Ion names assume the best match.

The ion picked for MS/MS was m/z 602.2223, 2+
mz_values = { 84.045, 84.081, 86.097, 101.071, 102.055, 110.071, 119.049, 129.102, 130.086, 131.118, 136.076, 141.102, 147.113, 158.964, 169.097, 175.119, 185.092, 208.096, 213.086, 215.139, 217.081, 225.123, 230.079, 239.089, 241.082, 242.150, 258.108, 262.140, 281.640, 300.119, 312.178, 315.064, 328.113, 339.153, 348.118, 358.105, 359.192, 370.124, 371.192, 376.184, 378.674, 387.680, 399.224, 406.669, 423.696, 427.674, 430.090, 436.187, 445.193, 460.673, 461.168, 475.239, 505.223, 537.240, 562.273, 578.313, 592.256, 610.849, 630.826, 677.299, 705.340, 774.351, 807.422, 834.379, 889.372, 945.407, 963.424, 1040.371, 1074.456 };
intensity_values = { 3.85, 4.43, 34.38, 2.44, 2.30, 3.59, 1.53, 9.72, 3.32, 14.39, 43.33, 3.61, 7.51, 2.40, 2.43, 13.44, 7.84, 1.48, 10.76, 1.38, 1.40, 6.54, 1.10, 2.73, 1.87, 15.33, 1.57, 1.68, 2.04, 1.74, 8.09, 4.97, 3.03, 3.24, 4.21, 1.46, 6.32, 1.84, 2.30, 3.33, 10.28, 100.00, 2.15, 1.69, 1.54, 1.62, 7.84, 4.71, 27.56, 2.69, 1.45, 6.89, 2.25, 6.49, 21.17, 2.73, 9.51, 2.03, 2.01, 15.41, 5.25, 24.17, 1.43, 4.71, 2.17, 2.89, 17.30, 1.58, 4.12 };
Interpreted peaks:
* 175.119 = y1 +R
* 312.178 = y2 +H
* 475.239 = y3 +Y
* 562.273 = y4 +S
* 281.640 = y4(2+)
* 677.299 = y5 +D
* 339.153 = y5(2+)
* 774.351 = y6 +P
* 387.680 = y6(2+)
* 889.372 = y7 +D
* 445.193 = y7(2+)
* 1040.371 = y8 +C(+47.98)
* 315.064 = b2 +YC(+47.98)
* 430.090 = b3 +D
* 378.674 = y6-H2O(2+)
* 436.187 = y7-H2O(2+)
* 185.092 = internal DP-CO
* 213.086 = internal DP
* 300.119 = internal PDS
* 328.113 = internal DPD
* 110.071 = imm. H
* 136.076 = imm. Y
Candidate: YC(+47.98)DPDSYHR (confidence 90%)
Mods: trioxidation on C2 | Monoisotopic mass: 1202.4299 Da | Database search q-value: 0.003 | Source protein: Splicing factor U2AF 65 kDa subunit (U2AF2, P26368) | Position in protein: 463-471 | Residues whose order the peaks leave open: none

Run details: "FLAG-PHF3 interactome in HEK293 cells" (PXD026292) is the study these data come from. The sample was obtained from Homo sapiens. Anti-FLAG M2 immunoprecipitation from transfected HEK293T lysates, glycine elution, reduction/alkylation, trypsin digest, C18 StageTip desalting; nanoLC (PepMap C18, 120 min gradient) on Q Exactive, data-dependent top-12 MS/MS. Recorded for this sample: strain: HEK293T; material: cells (anti-FLAG immunoprecipitate); time: 48 h after transfection. Digestion protease: trypsin. Fragment spectra were generated by HCD and measured on Q Exactive.